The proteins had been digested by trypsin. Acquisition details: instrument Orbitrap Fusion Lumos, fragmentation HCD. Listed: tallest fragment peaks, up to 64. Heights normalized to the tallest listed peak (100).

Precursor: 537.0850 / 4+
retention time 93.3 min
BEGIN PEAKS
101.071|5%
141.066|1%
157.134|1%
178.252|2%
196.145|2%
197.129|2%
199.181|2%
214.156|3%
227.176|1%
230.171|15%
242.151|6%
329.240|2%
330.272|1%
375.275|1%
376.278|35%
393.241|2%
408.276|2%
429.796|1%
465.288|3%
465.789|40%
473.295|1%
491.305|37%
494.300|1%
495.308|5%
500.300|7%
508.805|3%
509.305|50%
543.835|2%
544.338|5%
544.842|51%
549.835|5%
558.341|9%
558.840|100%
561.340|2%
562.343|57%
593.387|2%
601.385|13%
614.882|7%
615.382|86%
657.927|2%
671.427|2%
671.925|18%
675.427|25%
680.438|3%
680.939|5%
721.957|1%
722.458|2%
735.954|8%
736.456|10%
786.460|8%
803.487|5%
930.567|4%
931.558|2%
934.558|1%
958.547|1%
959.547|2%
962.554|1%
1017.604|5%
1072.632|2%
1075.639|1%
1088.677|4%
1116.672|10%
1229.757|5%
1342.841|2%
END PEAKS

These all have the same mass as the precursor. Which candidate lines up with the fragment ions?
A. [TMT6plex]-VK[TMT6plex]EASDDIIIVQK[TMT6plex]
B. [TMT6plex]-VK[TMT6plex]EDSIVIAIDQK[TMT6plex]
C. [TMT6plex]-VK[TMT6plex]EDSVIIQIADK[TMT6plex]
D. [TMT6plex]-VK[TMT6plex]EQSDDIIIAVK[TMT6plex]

Best fit: C

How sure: 99%
Fragment ions:
y1	376.28
y2	491.31
y3	562.34
y4	675.43
y5	803.49
b1	329.24
b3^2	408.28
b4	930.57
b4^2	465.79
b5	1017.60
b5^2	509.31
b6	1116.67
b6^2	558.84
b7	1229.76
b7^2	615.38
b8	1342.84
b8^2	671.93
b9^2	735.95
y2-18	473.30
y5-17	786.46
y5-18^2	393.24
b5-18^2	500.30
b6-18^2	549.84
a6	1088.68
internal-II-28	199.18
internal-IQ-28	214.16
internal-II	227.18
internal-IQ	242.15
immonium Q	101.07
tag ion	230.17
b9^2 iso1	736.46